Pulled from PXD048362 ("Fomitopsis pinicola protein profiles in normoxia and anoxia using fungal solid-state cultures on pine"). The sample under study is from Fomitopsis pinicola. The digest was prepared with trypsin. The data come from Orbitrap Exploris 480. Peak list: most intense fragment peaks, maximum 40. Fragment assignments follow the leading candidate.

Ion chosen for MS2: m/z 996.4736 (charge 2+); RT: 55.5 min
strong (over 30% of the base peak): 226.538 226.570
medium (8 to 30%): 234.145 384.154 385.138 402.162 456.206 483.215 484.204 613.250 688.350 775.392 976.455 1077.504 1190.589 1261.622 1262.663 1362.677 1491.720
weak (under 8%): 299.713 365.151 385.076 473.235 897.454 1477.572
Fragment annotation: y2+ at 234.145, y6+ at 688.350, y7+ at 775.392, y9+ at 976.455, y10+ at 1077.504, y11+ at 1190.589, y12+ at 1261.622, y13+ at 1362.677, y14+ at 1491.720, b4+ at 402.162, b4-H2O+ at 384.154, b4-NH3+ at 385.138, b5-H2O+ at 483.215, b5-NH3+ at 484.204, b6-NH3+ at 613.250
Call: QGTDVETALTSNSPEDLSK 99%
Chemical formula: C81H134N22O36
Backbone bonds with an ion: 10 of 18
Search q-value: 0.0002
From protein: Mitochondrial aspartate-glutamate transporter AGC1 (FOMPIDRAFT_1022455, S8FQH4)
Residues: 644-662
Stretches of unproven order: Q1-D4, S11-N12, P14-L17, S18-K19